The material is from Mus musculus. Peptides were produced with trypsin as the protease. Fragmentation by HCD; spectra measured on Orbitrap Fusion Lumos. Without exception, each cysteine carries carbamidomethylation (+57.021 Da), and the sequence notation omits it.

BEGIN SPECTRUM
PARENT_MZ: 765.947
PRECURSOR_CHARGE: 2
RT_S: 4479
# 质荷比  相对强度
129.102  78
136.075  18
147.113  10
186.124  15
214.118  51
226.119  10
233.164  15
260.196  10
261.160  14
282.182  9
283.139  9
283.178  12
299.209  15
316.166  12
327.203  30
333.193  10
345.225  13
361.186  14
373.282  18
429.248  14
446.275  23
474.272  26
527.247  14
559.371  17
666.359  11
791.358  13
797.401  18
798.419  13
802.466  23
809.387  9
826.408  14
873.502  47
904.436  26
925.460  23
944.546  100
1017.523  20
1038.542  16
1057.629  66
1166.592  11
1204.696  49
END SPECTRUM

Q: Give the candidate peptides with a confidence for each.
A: GGVLFIAANESVLLK
Probability correct: 99%
Runners-up: n/a

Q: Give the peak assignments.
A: 129.102 (y1-H2O) | 147.113 (y1) | 186.124 (a3) | 214.118 (b3) | 233.164 (internal LF-CO) | 260.196 (y2) | 261.160 (internal LF) | 299.209 (a4) | 327.203 (b4) | 373.282 (y3) | 446.275 (a5) | 474.272 (b5) | 802.466 (y7) | 873.502 (y8) | 944.546 (y9) | 1057.629 (y10) | 1204.696 (y11)

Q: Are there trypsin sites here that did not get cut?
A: It has none.

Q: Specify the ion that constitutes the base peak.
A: m/z 944.546 corresponds to y9, i.e. the last 9 residues (AANESVLLK), charge 1+.

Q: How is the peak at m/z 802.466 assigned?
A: m/z 802.466 corresponds to y7, i.e. the last 7 residues (NESVLLK), charge 1+.